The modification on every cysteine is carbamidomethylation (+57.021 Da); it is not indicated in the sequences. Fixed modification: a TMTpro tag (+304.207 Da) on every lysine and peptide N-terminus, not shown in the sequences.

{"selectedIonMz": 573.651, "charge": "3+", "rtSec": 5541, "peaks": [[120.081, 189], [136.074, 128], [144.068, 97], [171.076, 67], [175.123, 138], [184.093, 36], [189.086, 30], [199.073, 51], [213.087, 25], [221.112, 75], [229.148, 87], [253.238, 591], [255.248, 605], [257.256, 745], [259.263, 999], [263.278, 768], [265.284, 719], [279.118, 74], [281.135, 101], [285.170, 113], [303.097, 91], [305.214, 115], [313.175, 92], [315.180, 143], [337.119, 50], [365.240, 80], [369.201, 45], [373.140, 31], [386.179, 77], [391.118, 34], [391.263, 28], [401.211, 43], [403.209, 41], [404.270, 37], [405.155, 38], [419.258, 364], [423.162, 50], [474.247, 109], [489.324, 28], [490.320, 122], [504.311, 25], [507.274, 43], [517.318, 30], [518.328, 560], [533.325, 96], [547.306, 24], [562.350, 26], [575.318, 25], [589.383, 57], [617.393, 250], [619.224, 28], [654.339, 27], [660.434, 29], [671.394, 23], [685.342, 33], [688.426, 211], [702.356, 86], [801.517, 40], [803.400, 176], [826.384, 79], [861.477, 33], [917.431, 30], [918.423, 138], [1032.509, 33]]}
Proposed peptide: NVVALDTEVANNR
Estimated confidence: 99%
Modified residues: only the fixed ones
Calculated monoisotopic mass: 1717.9284 Da
Intensity explained: 24%
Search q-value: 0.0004
Labelled peaks:
ion	m/z
whole tag	305.214
y3-NH3	386.179
a1	391.263
y11+++	401.211
y3	403.209
b1	419.258
y4	474.247
b2	518.328
b3	617.393
a4	660.434
b4-NH3	671.394
b4	688.426
y6	702.356
b5	801.517
y7	803.400
y8	918.423

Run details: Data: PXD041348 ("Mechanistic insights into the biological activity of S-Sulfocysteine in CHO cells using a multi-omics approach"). In terms of species, the sample is from Cricetulus griseus. Sample conditions: run type: fraction series; strain: CHO-K1 GS; material: cells; extract: tryptic peptides, high pH reversed-phase fraction; fraction: fraction 1. The proteins had been digested by trypsin. Note that the instrument was timsTOF Pro.